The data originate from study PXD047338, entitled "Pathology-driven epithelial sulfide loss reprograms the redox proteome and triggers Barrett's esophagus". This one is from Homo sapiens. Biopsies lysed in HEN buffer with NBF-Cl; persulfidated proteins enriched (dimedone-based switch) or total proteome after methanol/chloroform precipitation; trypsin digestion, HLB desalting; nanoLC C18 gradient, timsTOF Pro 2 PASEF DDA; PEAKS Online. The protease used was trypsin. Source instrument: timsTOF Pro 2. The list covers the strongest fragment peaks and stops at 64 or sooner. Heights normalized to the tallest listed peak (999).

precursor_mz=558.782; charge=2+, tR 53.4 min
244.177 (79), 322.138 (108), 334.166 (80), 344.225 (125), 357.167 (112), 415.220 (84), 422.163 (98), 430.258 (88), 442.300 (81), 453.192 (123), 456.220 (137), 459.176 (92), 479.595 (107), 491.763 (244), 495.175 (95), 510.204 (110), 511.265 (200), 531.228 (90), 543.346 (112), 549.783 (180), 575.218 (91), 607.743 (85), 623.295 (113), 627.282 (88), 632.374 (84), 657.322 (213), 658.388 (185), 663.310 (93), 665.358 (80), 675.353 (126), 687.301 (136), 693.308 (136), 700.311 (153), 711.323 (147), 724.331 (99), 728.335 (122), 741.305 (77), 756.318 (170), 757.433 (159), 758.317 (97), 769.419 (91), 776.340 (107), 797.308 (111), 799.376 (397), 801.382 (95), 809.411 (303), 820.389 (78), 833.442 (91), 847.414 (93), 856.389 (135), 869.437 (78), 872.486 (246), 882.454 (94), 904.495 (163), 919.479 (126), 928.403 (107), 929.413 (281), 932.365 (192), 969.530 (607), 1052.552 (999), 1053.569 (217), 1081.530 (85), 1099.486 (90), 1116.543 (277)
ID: M(+15.99)PDVDISVPK (prob. 0.99)
Modified residues: oxidation on M1
Formula: C48H81N11O17S
Matched intensity: 19%
Source protein: Neuroblast differentiation-associated protein AHNAK (AHNAK, Q09666)
Neutral mass: 1115.549 Da
Matched peaks:
m/z 430.26: y4+
m/z 543.35: y5+
m/z 549.78: prec-H2O++
m/z 658.39: y6+
m/z 687.30: b6+
m/z 756.32: b7-H2O+
m/z 757.43: y7+
m/z 872.49: y8+
m/z 969.53: y9+